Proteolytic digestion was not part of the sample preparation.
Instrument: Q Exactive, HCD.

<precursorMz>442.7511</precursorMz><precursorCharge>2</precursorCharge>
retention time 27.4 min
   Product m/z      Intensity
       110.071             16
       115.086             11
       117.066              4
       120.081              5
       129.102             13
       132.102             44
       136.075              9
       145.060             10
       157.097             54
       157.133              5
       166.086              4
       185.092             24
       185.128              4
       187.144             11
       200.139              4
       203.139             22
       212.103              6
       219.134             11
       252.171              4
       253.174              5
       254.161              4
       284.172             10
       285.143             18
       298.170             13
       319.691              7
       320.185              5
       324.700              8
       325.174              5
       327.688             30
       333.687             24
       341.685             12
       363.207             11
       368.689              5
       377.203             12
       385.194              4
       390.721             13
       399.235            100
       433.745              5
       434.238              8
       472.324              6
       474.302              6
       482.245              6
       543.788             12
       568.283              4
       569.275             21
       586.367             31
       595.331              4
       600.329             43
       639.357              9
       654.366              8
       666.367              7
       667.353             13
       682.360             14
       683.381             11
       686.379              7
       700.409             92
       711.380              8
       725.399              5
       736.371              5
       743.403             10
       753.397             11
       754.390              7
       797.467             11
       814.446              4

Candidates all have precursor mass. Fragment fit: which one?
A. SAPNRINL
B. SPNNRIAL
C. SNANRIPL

Best fit: B

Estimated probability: 0.99
Annotation:
132.102 → y1
157.097 → a2
185.092 → b2
185.128 → y2-H2O
203.139 → y2
212.103 → internal PN
285.143 → b5²⁺
341.685 → b6²⁺
368.689 → b7-NH3²⁺
377.203 → b7²⁺
385.194 → internal NNR
390.721 → y7-NH3²⁺
399.235 → y7²⁺
433.745 → precursor-H2O²⁺
434.238 → precursor-NH3²⁺
472.324 → y4
482.245 → internal PNNR
569.275 → b5
586.367 → y5
595.331 → internal PNNRI
654.366 → a6
666.367 → internal PNNRIA
682.360 → b6
683.381 → y6-NH3
700.409 → y6
725.399 → a7
736.371 → b7-NH3
753.397 → b7
797.467 → y7